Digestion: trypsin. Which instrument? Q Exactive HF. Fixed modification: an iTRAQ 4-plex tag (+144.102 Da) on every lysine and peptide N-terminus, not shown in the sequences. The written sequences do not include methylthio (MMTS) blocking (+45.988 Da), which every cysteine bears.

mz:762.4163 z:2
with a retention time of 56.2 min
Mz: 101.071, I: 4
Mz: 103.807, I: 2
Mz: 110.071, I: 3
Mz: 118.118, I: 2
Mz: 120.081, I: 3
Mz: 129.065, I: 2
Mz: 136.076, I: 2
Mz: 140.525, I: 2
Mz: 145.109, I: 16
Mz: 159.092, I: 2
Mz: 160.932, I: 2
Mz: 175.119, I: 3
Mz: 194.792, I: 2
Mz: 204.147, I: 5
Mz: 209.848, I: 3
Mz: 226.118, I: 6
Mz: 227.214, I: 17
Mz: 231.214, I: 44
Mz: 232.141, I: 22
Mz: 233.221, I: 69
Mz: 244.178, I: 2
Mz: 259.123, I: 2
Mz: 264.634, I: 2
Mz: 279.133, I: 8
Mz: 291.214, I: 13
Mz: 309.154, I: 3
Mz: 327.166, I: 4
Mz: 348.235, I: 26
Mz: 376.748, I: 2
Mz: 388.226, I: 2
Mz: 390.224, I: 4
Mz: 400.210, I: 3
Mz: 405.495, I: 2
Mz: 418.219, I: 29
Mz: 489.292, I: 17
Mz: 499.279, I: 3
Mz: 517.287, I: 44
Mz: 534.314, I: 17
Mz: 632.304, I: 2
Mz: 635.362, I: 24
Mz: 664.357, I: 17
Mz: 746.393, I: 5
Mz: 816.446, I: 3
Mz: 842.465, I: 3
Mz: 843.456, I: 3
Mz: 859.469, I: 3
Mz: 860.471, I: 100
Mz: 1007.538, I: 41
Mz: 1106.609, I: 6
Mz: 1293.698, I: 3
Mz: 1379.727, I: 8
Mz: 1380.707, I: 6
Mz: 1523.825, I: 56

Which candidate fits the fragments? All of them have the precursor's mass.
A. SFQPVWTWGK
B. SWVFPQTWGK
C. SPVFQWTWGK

(B)

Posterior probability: 99%
Matched peaks: 860.471 y6, 1523.825 prec, 517.287 b3, 1007.538 y7, 418.219 b2, 348.235 y2, 635.362 y4, 232.141 b1, 664.357 b4, 534.314 y3, 489.292 a3, 145.109 intact tag, 291.214 y1, 1106.609 y8, 226.118 internal PQ, 746.393 y5-17, 204.147 a1, 390.224 a2, 327.166 internal PQT, 101.071 Q immonium, 842.465 y6-18, 120.081 F immonium, 400.210 b2-18, 499.279 b3-18, 309.154 internal PQT-18, 159.092 W immonium